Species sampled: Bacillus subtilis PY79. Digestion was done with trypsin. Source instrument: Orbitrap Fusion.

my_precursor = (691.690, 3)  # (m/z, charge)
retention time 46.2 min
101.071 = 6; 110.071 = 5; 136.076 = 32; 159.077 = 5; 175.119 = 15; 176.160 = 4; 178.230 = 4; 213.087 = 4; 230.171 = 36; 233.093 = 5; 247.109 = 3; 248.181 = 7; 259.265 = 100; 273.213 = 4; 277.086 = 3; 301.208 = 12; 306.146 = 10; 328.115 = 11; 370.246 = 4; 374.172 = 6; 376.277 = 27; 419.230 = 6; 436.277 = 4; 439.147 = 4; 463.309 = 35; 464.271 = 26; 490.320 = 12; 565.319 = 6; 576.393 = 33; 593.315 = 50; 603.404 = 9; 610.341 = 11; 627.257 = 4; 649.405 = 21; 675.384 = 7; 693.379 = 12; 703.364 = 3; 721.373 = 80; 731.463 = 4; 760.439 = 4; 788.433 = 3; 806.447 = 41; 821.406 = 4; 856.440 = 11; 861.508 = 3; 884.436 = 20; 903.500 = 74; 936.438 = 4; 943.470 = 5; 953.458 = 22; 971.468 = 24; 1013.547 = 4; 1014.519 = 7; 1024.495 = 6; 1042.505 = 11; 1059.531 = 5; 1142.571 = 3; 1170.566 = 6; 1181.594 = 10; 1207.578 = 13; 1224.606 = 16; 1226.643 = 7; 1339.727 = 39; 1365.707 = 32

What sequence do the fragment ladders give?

The precursor appears at m/z 691.690 with charge 3+; its neutral mass is 2072.048 Da.

y series, read from the C-terminus, beginning at water plus a proton (19.018):
y1 376.277: +357.259 = K(+229.16)
y2 463.309: +87.032 = S
y3 576.393: +113.084 = L/I
y5 806.447: +230.054 = a mass that would fit D + D
y6 903.500: +97.053 = P
MH+ exceeds the last y ion by 1169.56, corresponding to a gap, left open

Reading the b ions from the N-terminus, with a proton (1.007) as the start:
b1 301.208: +300.201 = A with the terminal +229.16
b2 464.271: +163.063 = Y
b3 593.315: +129.044 = E
b4 721.373: +128.058 = Q
b5 884.436: +163.063 = Y
b6 971.468: +87.032 = S
b7 1042.505: +71.037 = A
b8 1170.566: +128.061 = Q

Result: [+229.1629]-AYEQYSAQP[230.054]LSK[+229.1629], incomplete where a mass is shown. L is written for L/I.

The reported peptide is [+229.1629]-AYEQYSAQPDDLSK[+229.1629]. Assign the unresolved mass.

230.054: DD, 230.054 by calculation
Its calculated mass is 2072.047 Da, and the precursor gives 2072.048.

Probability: 99%
Fragment assignments:
b(4) 721.373
y(6) 903.500
b(3) 593.315
y(5) 806.447
cleaved tag 230.171
y(2) 463.309
y(3) 576.393
imm(Y) 136.076
y(1) 376.277
b(2) 464.271
b(6) 971.468
b(6)-H2O 953.458
b(5) 884.436
b(1) 301.208
a(4) 693.379
b(7) 1042.505
int. PDD 328.115
a(5) 856.440
imm(Q) 101.071
b(7)-H2O 1024.495
a(3) 565.319
b(8) 1170.566
int. SA 159.077
a(6) 943.470
int. PD 213.087
a(1) 273.213
a(2) 436.277
y(7)-H2O 1013.547
a(8) 1142.571
b(4)-H2O 703.364
y(5)-H2O 788.433